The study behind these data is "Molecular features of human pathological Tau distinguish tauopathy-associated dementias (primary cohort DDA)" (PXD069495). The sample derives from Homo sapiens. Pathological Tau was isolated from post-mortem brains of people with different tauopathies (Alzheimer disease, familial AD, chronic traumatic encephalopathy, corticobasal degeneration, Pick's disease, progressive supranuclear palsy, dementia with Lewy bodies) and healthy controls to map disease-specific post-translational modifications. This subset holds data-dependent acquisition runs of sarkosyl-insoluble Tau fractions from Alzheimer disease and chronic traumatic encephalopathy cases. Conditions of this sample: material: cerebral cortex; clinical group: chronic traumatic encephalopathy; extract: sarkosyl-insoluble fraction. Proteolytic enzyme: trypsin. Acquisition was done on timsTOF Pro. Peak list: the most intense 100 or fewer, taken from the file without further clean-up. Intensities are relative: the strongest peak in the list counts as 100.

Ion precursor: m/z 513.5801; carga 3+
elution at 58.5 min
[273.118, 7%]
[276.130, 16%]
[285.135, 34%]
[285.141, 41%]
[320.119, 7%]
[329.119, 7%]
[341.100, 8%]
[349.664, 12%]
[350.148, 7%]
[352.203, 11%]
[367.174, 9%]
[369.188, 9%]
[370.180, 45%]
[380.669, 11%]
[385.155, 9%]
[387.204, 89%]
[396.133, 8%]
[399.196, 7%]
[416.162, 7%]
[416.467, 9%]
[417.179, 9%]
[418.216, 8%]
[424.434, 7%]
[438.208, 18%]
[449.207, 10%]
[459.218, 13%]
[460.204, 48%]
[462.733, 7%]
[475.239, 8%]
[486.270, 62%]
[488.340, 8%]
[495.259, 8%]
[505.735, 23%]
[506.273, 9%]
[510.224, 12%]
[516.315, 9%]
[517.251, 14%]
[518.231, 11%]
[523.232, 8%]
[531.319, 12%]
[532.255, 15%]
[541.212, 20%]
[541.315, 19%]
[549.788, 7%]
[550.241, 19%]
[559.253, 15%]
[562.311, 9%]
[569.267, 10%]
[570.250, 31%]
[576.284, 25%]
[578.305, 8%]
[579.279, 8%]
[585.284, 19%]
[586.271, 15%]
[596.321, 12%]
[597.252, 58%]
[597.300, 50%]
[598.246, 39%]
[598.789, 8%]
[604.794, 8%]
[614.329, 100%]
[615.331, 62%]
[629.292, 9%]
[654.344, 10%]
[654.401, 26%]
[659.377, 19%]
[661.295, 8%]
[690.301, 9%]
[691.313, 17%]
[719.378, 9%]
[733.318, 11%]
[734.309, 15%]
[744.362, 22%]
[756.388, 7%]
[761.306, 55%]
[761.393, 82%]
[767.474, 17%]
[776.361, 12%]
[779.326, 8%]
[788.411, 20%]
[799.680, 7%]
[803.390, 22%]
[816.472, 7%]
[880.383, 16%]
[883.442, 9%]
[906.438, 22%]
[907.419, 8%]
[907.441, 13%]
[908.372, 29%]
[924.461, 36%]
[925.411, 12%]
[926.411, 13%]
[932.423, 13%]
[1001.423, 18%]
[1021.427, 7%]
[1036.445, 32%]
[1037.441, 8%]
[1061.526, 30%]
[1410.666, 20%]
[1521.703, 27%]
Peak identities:
- y3+, 387.204
- y4+, 486.270
- y5+, 614.329
- y6+, 761.393
- y7+, 924.461
- y7++, 462.733
- y8+, 1061.526
- y9++, 604.794
- y11+, 1410.666
- b7+, 925.411
- y2-NH3+, 273.118
- y3-H2O+, 369.188
- y3-NH3+, 370.180
- y5-H2O+, 596.321
- y5-NH3+, 597.300
- y6-NH3+, 744.362
- y7-H2O+, 906.438
- y7-NH3+, 907.419
- b4-H2O+, 460.204
- b5-H2O+, 597.252
- b5-NH3+, 598.246
- b6-NH3+, 761.306
- b6-H2O++, 380.669
- b7-NH3+, 908.372
- b8-NH3+, 1036.445
- b8-H2O++, 518.231
- int(FH), 285.135
- y5+ M+1, 615.331
- y7-H2O+ M+1, 907.441
- b7+ M+1, 926.411
- b8-NH3+ M+1, 1037.441
Ranked matches:
  QAMFHYFQVPDR - 99%
Modifications: none; Molecular formula: C71H99N19O18S; Calculated mass: 1537.7136 Da; Mass error: +3.1 ppm; Bond coverage: 8 of 11; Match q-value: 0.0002; Taxon: Homo sapiens; Neutral mass: 1537.718 Da; Order taken from the database: A2-M3, P10-R12